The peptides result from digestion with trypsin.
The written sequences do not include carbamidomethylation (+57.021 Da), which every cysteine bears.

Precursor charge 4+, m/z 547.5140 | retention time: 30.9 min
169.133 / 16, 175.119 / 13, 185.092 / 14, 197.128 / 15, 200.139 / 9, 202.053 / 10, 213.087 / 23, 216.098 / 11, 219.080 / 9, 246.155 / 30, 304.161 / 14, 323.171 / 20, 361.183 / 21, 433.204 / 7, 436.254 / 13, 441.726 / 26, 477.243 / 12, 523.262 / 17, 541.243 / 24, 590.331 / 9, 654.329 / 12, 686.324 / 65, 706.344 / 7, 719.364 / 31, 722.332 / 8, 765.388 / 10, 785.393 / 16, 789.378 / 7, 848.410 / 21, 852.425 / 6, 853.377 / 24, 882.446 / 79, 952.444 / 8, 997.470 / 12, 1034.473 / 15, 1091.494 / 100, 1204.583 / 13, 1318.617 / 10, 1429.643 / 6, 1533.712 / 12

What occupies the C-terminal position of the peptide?
Arginine (R)

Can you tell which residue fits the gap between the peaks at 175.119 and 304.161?
The two peaks differ by 129.042; this matches glutamate (E), residue mass 129.043.

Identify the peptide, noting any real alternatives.
AM(+15.99)PGPAISQNIGGEEGTKEER (firm, 99%)

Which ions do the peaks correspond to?
1091.494 y10, 719.364 y6, 541.243 b6, 848.410 y7, 323.171 internal PGPA, 1034.473 y9, 304.161 y2, 1204.583 y11, 175.119 y1, 436.254 internal PGPAI, 477.243 b6-CH4SO, 654.329 b7, 1533.712 y14, 1318.617 y12, 219.080 b2, 590.331 b7-CH4SO, 433.204 y3, 1429.643 y13-NH3

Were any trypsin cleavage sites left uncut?
1, C-terminal to K18.

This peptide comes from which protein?
Conidiation-specific protein 6 (SMACR_05208, A0A8S8ZSI3), residues 48 to 68.

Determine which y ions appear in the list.
y1, y2, y3, y6, y7, y9, y10, y11, y12 and y14.

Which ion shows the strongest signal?
mz=1091.494; ion=y10; description=the last 10 residues (GGEEGTKEER), charge 1+